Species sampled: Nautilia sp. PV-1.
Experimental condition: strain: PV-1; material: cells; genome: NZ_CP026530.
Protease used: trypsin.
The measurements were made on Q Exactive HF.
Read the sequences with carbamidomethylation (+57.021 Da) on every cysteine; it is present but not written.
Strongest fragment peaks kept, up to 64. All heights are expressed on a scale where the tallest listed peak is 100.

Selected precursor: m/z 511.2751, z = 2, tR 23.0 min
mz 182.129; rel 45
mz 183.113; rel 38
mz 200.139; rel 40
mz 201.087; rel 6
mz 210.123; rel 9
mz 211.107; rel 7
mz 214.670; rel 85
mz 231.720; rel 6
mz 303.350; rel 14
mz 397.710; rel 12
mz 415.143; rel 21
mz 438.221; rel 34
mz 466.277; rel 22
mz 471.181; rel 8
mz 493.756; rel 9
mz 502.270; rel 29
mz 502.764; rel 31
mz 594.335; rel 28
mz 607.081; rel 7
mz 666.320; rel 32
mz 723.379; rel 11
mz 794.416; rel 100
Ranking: {"QVAEQYRK": 0.99}
Modified residues: none; Elemental formula: C44H72N14O14; Theoretical neutral mass: 1020.5352 Da; Mass error: +0.4 ppm; Bonds covered: 5 of 7; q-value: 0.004; Source protein: Isoleucine--tRNA ligase (ileS, B9L8Z9); Precursor neutral mass: 1020.536 Da
Peak assignments: 200.139 [a2], 201.087 [internal AE], 210.123 [b2-H2O], 211.107 [b2-NH3], 397.710 [y6^2], 438.221 [b7^2], 466.277 [y3], 502.270 [parent-H2O^2], 502.764 [parent-NH3^2], 594.335 [y4], 723.379 [y5], 794.416 [y6]